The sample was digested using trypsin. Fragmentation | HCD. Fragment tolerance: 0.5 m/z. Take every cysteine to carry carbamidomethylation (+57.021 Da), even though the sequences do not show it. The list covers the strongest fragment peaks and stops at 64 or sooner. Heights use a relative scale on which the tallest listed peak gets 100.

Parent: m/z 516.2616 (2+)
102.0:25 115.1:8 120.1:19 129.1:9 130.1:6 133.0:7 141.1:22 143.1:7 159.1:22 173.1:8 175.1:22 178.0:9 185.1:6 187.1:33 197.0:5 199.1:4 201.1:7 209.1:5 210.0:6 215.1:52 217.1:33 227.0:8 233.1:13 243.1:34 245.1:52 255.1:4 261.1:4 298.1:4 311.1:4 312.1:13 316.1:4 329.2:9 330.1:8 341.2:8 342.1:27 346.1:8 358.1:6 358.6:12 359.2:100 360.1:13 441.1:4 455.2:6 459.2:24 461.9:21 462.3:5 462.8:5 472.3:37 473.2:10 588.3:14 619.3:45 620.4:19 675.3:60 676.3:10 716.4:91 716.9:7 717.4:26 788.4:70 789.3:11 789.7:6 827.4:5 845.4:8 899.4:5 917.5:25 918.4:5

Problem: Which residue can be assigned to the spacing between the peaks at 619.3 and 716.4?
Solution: It works out to 97.1, which fits proline (P) (residue mass 97.1).

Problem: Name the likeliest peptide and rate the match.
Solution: ADEPFIPSR
Chance of being right: 0.99

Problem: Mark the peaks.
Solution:
175.1	y(1) +R
359.2	y(3) +PS
472.3	y(4) +I
619.3	y(5) +F
716.4	y(6) +P
358.6	y(6)²⁺
845.4	y(7) +E
187.1	b(2) +AD
316.1	b(3) +E
245.1	y(2)-NH3
341.2	y(3)-H2O
342.1	y(3)-NH3
455.2	y(4)-NH3
827.4	y(7)-H2O
298.1	b(3)-H2O
159.1	a(2)
120.1	imm(F)
360.1	y(3) iso1
473.2	y(4) iso1
620.4	y(5) iso1

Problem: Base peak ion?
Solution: mz=359.2; ion=y(3); description=the last 3 residues (PSR), charge 1+

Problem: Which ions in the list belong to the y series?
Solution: y1, y3, y4, y5, y6 and y7.

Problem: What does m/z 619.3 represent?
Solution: You are looking at y(5) at m/z 619.3, which corresponds to the last 5 residues (FIPSR), charge 1+.

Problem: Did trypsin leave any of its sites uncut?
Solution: Zero.